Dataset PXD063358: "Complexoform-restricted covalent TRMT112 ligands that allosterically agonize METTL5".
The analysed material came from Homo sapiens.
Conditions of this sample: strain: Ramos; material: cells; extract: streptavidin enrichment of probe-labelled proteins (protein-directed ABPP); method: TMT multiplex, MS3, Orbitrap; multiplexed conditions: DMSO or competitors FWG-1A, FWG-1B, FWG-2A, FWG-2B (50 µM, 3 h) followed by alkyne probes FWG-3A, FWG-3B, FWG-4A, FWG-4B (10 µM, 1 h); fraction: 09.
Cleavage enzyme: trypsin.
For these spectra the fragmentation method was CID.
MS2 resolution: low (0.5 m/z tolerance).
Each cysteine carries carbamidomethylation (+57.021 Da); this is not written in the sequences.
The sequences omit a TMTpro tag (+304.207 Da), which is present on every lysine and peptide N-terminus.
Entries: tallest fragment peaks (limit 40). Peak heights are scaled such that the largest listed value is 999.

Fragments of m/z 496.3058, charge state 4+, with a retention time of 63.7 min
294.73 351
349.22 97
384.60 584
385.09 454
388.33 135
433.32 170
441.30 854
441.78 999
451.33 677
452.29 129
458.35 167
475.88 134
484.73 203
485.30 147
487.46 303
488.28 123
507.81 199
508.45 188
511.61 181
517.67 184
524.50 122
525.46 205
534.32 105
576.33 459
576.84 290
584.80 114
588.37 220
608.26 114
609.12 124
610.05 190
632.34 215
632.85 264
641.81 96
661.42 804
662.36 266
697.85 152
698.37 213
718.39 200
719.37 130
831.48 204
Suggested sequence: QLDGIHVTILHK
Chance of being right: 99%
Competing matches: nothing close
Chemical formula: C78[13C]14H154N20[15N]4O23
Bond coverage: 9 of 11
Taxon: Homo sapiens
Measured neutral mass: 1981.194 Da
Stretches of unproven order: L2-D3
What each peak is: 294.73 is y2++ | 384.60 is y7+++ | 433.32 is b1+ | 441.30 is y9+++ | 451.33 is y1+ | 452.29 is y1+ M+1 | 458.35 is y5++ | 475.88 is b6-H2O++ | 484.73 is b6++ | 507.81 is y6++ | 525.46 is b7-H2O++ | 534.32 is b7++ | 576.33 is y7++ | 584.80 is b8++ | 588.37 is y2+ | 661.42 is b3+ or y9++ | 698.37 is b10++ | 718.39 is b4+ | 831.48 is b5+